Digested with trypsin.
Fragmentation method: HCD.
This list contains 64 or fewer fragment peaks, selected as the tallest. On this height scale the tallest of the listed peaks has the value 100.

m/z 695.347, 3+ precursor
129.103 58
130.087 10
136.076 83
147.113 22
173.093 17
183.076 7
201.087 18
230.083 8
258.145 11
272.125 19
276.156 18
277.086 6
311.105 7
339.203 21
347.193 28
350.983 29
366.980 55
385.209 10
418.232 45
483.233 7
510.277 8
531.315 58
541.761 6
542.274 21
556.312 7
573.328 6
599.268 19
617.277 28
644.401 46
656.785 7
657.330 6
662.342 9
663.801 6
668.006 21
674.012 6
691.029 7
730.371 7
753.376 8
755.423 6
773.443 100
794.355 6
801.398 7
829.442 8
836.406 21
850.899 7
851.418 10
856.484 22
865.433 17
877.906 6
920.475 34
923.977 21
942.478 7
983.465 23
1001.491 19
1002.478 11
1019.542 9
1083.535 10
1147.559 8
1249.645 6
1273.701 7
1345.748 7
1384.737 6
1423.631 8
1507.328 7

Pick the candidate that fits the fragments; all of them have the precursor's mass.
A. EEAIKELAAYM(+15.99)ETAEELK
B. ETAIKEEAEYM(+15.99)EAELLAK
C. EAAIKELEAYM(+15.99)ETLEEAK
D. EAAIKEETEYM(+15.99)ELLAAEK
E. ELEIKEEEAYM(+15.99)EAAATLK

It is D, EAAIKEETEYM(+15.99)ELLAAEK. For the b and y ions, the match counts are 1 for A, 8 for B, 7 for C, 15 for D and 1 for E.

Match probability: 99%
Ion assignments: y1 (147.113), y2 (276.156), y3 (347.193), y4 (418.232), y5 (531.315), y6 (644.401), y7 (773.443), y8 (920.475), y9 (1083.535), y9^2+ (542.274), y16^2+ (942.478), b2 (201.087), b3 (272.125), b4 (385.209), b9 (1001.491), y1-H2O (129.103), y1-NH3 (130.087), y2-H2O (258.145), y8-CH4SO (856.484), y9-CH4SO (1019.542), y9-CH4SO^2+ (510.277), b2-H2O (183.076), b7-H2O (753.376), b9-H2O (983.465), a2 (173.093), precursor-CH4SO^3+ (674.012), int. M(+15.99)E (277.086), int. YM(+15.99) (311.105), Y immonium (136.076)